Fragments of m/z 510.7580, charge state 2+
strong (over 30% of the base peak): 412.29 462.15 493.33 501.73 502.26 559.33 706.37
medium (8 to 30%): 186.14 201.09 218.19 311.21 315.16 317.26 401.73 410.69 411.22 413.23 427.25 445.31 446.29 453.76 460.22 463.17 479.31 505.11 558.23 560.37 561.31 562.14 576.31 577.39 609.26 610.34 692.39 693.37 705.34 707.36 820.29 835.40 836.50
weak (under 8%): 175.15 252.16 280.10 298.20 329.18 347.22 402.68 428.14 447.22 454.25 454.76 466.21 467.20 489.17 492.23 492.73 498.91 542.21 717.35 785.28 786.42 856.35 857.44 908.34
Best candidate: LSQMVDATR
Confidence: very high, 99%
Mods: none
Cleavages seen: 7 of 8
Source protein: Uncharacterized protein (AB1Y20_002433, A0AB34J928)
Order not fixed by the main ion series: A7-T8
Interpreted peaks: y1+ at 175.15, b2+ at 201.09, b3-H2O+ at 311.21, y3+ at 347.22, y7++ at 410.69, y8++ at 454.25, b4+ at 460.22, y4+ at 462.15, y4+ iso1 at 463.17, precursor-H2O++ at 501.73, b5-NH3+ at 542.21, b5+ at 559.33, b5+ iso1 at 560.37, y5+ at 561.31, y5+ iso1 at 562.14, y6+ at 692.39, y6+ iso1 at 693.37, a7+ at 717.35, y7+ at 820.29

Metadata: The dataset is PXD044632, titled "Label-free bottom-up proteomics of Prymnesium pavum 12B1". Taxonomy: Prymnesium parvum. Recorded for this sample: strain: 12B1; material: lyophilized cell pellet; extract: tryptic peptides (urea/SDS lysate). Protease for the digest: trypsin. Instrument used: Orbitrap Fusion. Fragmentation used: CID. Fragment masses are of low resolution, good to about 0.5 m/z.